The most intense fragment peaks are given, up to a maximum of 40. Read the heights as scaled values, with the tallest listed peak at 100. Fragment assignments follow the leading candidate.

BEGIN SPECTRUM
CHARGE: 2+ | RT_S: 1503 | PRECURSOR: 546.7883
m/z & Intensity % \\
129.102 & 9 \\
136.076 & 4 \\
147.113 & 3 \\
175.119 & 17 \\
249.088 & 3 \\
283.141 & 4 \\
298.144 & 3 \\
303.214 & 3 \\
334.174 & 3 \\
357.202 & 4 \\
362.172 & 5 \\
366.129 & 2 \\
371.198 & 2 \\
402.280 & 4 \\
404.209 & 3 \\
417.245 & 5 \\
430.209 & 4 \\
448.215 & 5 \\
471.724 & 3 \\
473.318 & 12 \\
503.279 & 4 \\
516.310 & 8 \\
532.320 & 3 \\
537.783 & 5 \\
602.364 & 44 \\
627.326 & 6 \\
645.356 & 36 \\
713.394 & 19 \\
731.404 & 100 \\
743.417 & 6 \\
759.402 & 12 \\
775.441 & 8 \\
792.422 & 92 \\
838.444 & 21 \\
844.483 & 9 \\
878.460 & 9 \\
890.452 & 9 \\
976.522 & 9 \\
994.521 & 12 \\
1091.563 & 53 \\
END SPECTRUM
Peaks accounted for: {"175.119": "y1 +R", "303.214": "y2 +K", "473.318": "y4 +LG", "602.364": "y5 +E", "731.404": "y6 +E", "362.172": "b3 +TLM(+15.99)", "713.394": "y6-H2O", "357.202": "y6-H2O++", "537.783": "precursor-H2O++"}
Candidate: TLM(+15.99)EELGKR - very high, 98%
Modifications: oxidation on M3; Chemical formula: C45H81N13O16S; Intensity explained: 37%; Backbone bonds with an ion: 5 of 8; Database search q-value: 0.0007; Source protein: Glycosyl transferase CAP10 domain-containing protein (CHLRE_11g467670v5, A0A2K3D7M4); Taxon: Chlamydomonas reinhardtii

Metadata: Sample organism: Chlamydomonas reinhardtii. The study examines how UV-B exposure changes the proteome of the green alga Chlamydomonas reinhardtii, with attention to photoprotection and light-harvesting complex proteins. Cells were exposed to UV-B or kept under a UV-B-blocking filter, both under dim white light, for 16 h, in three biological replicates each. The sample: material: cells, membrane-enriched pellet; treatment: UV-B; time: 16 h; medium: High Salt Medium. The enzyme used for digestion was trypsin. Instrument | Q Exactive HF.